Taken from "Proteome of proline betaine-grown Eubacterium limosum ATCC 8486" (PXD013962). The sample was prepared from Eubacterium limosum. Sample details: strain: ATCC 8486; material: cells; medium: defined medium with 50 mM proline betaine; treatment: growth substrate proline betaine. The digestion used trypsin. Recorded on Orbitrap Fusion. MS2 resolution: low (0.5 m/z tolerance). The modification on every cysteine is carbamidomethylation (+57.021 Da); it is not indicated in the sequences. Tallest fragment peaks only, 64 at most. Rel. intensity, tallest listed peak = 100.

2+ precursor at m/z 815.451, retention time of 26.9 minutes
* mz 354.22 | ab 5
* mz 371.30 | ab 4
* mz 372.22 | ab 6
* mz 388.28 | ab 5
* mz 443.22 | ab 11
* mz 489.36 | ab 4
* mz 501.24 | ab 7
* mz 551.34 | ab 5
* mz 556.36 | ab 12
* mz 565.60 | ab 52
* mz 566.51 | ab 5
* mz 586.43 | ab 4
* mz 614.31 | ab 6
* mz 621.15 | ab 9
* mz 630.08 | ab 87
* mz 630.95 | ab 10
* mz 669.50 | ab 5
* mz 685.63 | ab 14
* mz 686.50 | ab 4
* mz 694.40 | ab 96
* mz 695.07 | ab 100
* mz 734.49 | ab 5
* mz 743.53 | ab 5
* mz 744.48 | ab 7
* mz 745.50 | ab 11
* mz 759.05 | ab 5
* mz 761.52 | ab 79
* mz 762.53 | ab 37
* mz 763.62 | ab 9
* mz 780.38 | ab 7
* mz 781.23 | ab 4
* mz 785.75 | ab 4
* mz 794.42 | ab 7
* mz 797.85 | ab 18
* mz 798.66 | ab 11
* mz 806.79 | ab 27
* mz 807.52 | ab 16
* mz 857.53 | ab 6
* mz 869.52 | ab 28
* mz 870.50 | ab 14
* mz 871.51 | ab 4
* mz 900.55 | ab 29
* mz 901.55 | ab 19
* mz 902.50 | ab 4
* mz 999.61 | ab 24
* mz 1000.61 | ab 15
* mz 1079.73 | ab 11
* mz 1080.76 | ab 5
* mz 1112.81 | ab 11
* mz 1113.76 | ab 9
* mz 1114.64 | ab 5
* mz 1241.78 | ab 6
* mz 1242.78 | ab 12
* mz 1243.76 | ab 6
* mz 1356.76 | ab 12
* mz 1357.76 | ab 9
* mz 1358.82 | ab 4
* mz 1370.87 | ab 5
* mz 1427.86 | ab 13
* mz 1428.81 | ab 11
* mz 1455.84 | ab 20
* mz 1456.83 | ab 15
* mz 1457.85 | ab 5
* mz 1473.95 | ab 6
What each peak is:
- y3, 388.28
- y4, 551.34
- y6, 761.52
- y9++, 565.60
- y10++, 630.08
- y11++, 694.40
- y12++, 759.05
- b3, 372.22
- b4, 501.24
- b5, 614.31
- b7, 869.52
- b9, 1079.73
- b10, 1242.78
- b11, 1356.76
- b12, 1455.84
- y3-NH3, 371.30
- y6-H2O, 743.53
- y6-NH3, 744.48
- y7-NH3, 900.55
- y8-NH3, 999.61
- y10-NH3, 1241.78
- y10-H2O++, 621.15
- y11-NH3, 1370.87
- y11-H2O++, 685.63
- b3-H2O, 354.22
- a5, 586.43
- a12, 1427.86
- precursor-H2O++, 806.79
- y6 M+1, 762.53
- b7 M+1, 870.50
- y7-NH3 M+1, 901.55
- y8-NH3 M+1, 1000.61
- b9 M+1, 1080.76
- b10 M+1, 1243.76
- b11 M+1, 1357.76
- b12 M+1, 1456.83
Candidates, best first:
#1 LEEELVRPIYNVR - 99%
Formula: C73H120N20O22 | Explained intensity: 70% | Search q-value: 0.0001 | Observed mass: 1628.887 Da | Residues the ladder does not order: V6-R7, P8-I9